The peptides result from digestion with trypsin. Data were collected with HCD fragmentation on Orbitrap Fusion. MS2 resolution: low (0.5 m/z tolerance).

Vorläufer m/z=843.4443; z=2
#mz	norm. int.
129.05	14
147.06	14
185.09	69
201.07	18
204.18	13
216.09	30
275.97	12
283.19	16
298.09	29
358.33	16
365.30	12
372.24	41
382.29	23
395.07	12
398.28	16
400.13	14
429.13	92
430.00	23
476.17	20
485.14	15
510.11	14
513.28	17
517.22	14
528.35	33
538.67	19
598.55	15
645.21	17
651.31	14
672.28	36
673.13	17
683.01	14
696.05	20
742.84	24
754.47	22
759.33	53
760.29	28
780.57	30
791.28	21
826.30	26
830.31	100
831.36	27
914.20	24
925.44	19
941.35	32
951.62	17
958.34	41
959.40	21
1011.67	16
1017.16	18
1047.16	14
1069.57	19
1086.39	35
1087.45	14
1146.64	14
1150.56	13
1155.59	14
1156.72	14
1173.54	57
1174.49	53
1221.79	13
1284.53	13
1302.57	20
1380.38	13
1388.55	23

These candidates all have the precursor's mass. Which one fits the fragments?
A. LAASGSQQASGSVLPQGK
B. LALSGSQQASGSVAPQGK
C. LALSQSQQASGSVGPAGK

Candidate C, LALSQSQQASGSVGPAGK.

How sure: 99%
Labelled peaks: 147.06 is y1, 204.18 is y2, 372.24 is y4, 429.13 is y5, 528.35 is y6, 672.28 is y8, 759.33 is y9, 830.31 is y10, 958.34 is y11, 1086.39 is y12, 1173.54 is y13, 651.31 is y14++, 1388.55 is y15, 185.09 is b2, 298.09 is b3, 513.28 is b5, 129.05 is y1-H2O, 941.35 is y11-NH3, 1284.53 is y14-NH3, 485.14 is a5, 430.00 is y5 13C, 673.13 is y8 13C, 760.29 is y9 13C, 831.36 is y10 13C, 959.40 is y11 13C, 1087.45 is y12 13C, 1174.49 is y13 13C